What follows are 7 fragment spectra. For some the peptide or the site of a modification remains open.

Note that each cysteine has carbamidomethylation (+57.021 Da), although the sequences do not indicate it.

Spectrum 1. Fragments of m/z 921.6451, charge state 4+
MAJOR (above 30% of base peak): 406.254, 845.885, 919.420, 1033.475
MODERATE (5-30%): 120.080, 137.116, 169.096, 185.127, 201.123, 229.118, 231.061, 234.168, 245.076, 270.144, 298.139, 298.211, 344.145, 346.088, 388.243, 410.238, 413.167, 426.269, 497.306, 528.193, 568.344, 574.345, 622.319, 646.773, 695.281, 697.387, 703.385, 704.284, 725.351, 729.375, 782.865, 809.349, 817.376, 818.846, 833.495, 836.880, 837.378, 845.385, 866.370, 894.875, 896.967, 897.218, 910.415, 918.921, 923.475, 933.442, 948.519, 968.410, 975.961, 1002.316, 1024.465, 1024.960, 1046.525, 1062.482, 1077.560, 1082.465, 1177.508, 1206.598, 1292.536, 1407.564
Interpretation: K[Label:13C(6)15N(2)]PATPAEDDEDDDIDLFGS[Phospho]DNEEEDK[Label:13C(6)15N(2)]EAAQLR[Label:13C(6)15N(4)]
Confidence in the match: 99%
Formula: C129[13C]18H226N31[15N]8O68P
Precursor error: -0.5 ppm
Share of listed intensity explained: 82%
Bonds covered: 26 of 31
From protein: Elongation factor 1-delta (EEF1D, P29692)
Precursor neutral mass: 3682.551 Da
Assigned peaks: 120.08 -> Imm-F; 169.10 -> PA internal; 185.13 -> y1; 201.12 -> DI-CO internal; 229.12 -> DI internal; 231.06 -> DD internal; 234.17 -> b2; 245.08 -> ED internal; 270.14 -> PAT internal; 298.14 -> PAE internal; 298.21 -> y2; 344.15 -> DDI internal; 346.09 -> DDD internal; 388.24 -> b4-H2O; 406.25 -> b4; 413.17 -> PAED internal; 426.27 -> y3; 497.31 -> y4; 528.19 -> PAEDD internal; 568.34 -> y5; 574.35 -> b6; 646.77 -> b12++; 695.28 -> b13-H2O++; 697.39 -> y6; 703.39 -> b7; 704.28 -> b13++; 725.35 -> y12++; 782.87 -> y13++; 817.38 -> y14-H3PO4++; 833.50 -> y7; 845.89 -> y15-H3PO4++; 866.37 -> y14++; 894.88 -> y15++; 919.42 -> y16-H3PO4++; 933.44 -> b9; 948.52 -> y8; 968.41 -> y16++; 975.96 -> y17-H3PO4++; 1024.96 -> y17++; 1033.48 -> y18-H3PO4++; 1062.48 -> b10; 1077.56 -> y9; 1082.47 -> y18++; 1177.51 -> b11; 1206.60 -> y10; 1292.54 -> b12; 1407.56 -> b13

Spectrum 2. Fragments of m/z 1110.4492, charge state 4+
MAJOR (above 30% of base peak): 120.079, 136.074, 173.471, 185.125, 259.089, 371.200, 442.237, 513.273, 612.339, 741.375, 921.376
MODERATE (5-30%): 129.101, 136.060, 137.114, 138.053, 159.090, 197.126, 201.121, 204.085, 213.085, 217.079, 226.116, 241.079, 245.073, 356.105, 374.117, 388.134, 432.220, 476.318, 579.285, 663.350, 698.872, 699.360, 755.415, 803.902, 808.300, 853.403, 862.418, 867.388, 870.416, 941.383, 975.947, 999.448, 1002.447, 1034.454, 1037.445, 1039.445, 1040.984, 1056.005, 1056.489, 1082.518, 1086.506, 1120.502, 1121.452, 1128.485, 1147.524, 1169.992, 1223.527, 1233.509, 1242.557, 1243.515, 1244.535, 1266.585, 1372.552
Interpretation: none found
Precursor neutral mass: 4437.768 Da

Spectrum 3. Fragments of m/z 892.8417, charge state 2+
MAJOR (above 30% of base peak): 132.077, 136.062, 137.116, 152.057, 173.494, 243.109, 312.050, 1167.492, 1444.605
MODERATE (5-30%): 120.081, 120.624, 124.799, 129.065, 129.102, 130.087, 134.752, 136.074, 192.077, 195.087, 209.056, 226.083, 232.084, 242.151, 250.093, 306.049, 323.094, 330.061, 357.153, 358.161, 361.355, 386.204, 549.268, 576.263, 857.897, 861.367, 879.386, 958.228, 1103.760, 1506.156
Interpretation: no peptide assigned
Precursor neutral mass: 1783.669 Da

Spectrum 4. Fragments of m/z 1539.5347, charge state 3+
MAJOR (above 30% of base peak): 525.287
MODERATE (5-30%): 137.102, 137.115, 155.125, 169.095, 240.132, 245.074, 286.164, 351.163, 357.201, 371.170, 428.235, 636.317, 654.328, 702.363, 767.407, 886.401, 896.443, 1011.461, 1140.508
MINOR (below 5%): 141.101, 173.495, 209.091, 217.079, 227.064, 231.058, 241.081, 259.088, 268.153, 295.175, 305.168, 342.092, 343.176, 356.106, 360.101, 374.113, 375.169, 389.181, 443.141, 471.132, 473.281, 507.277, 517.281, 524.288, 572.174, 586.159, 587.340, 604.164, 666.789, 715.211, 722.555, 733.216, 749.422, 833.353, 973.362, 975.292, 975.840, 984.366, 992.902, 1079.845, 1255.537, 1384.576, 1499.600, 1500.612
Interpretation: unassigned
Precursor neutral mass: 4615.582 Da

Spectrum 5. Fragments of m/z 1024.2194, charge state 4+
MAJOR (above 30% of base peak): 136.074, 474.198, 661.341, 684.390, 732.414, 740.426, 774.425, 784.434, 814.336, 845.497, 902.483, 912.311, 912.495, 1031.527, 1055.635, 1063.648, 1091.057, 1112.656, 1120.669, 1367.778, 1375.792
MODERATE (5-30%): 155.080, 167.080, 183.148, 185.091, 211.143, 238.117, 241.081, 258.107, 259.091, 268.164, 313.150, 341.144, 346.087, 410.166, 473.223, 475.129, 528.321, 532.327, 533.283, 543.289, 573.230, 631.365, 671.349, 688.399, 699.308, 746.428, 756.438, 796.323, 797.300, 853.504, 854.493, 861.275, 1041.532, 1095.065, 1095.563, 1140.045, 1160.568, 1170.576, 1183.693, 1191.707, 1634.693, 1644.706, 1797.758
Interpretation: no peptide assigned
Precursor neutral mass: 4092.848 Da

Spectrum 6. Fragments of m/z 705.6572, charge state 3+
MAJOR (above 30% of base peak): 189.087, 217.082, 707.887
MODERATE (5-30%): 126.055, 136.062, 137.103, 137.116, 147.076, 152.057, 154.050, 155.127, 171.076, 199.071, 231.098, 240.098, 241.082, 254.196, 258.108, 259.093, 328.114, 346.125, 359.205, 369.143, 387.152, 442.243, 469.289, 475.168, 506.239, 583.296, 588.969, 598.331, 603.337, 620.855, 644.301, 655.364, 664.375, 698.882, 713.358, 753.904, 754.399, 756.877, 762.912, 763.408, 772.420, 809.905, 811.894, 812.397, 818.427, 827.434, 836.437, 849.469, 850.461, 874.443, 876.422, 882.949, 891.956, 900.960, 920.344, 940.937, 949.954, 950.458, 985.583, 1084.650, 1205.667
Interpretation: SEEEQSSS[Phospho]SVK[Label:13C(6)15N(2)]K[Label:13C(6)15N(2)]DETNVK[Label:13C(6)15N(2)]
Confidence in the match: 45%
Alternatives: SEEEQSSSS[Phospho]VK[Label:13C(6)15N(2)]K[Label:13C(6)15N(2)]DETNVK[Label:13C(6)15N(2)] (35%); SEEEQSS[Phospho]SSVK[Label:13C(6)15N(2)]K[Label:13C(6)15N(2)]DETNVK[Label:13C(6)15N(2)] (15%)
From protein: Heterogeneous nuclear ribonucleoproteins C1/C2 (HNRNPC, P07910)
Precursor neutral mass: 2113.950 Da
Assigned peaks, assuming the first: 137.12 -> y1-H2O; 155.13 -> y1; 189.09 -> a2; 199.07 -> b2-H2O; 217.08 -> b2; 231.10 -> ET internal; 240.10 -> EQ-H2O internal; 241.08 -> EE-H2O internal; 254.20 -> y2; 258.11 -> EQ internal; 259.09 -> EE internal; 328.11 -> b3-H2O; 346.13 -> b3; 369.14 -> EEQ-H2O internal; 387.15 -> EEQ internal; 469.29 -> y4; 475.17 -> b4; 598.33 -> y5; 620.86 -> y11-H3PO4++; 664.38 -> y12-H3PO4++; 707.89 -> y13-H3PO4++; 713.36 -> y6; 756.88 -> y13++; 811.89 -> y14-H2O++; 812.40 -> y14-NH3++; 836.44 -> y15-H3PO4++; 849.47 -> y7; 850.46 -> y7 iso1; 876.42 -> y15-H2O++; 900.96 -> y16-H3PO4++; 940.94 -> y16-H2O++; 949.95 -> y16++; 950.46 -> y16++ iso1; 985.58 -> y8; 1084.65 -> y9

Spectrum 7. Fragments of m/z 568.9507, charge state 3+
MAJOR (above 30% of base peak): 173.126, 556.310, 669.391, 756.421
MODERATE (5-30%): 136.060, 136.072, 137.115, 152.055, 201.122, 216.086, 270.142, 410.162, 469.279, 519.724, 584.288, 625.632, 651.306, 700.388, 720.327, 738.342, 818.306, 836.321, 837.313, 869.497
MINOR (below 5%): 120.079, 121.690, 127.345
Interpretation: not identified
Precursor neutral mass: 1703.830 Da

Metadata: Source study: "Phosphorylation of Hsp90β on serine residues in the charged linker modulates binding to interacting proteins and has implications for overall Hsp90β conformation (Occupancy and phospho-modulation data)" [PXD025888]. Species sampled: Homo sapiens. For these measurements the instrument was Orbitrap Fusion.